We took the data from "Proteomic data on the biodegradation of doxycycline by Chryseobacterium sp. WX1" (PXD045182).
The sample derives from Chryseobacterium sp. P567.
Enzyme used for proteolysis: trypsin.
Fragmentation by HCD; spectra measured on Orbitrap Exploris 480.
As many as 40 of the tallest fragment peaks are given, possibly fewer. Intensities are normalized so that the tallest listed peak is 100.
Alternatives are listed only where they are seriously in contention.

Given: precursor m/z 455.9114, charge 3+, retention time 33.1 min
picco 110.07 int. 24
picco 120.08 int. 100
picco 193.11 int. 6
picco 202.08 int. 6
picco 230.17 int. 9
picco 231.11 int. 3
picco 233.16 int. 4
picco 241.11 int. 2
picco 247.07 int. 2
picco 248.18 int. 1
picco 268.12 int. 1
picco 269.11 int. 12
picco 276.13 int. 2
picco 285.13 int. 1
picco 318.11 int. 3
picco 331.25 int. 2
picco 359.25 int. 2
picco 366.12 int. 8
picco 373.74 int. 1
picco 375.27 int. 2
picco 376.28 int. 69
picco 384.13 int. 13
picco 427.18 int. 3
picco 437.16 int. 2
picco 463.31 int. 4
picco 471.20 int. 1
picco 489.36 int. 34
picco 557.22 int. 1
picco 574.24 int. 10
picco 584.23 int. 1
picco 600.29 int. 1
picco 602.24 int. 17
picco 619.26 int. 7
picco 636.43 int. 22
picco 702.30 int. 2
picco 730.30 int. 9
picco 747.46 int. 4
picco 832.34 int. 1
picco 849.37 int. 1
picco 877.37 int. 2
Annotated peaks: 376.28 y1, 489.36 y2, 636.43 y3, 269.11 b2, 384.13 b3, 602.24 b5, 730.30 b6, 877.37 b7, 359.25 y1-NH3, 747.46 y4-NH3, 366.12 b3-H2O, 437.16 b4-H2O, 584.23 b5-H2O, 241.11 a2, 574.24 a5, 702.30 a6, 849.37 a7, 247.07 int(MD), 276.13 int(FQ), 318.11 int(MDA), 110.07 immonium H, 120.08 immonium F, 230.17 whole tag
Plausible peptides:
1) HMDAFQFIK(tmt) (confident, 99%)
Modified residues: a TMT 6/10/11-plex tag on K9 | Formula: C61[13C]4H97N14[15N]O15S | Mass error: +0.7 ppm | Explained intensity: 88% | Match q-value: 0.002 | Measured neutral mass: 1364.712 Da | Order not fixed by the main ion series: H1-M2, A4-F5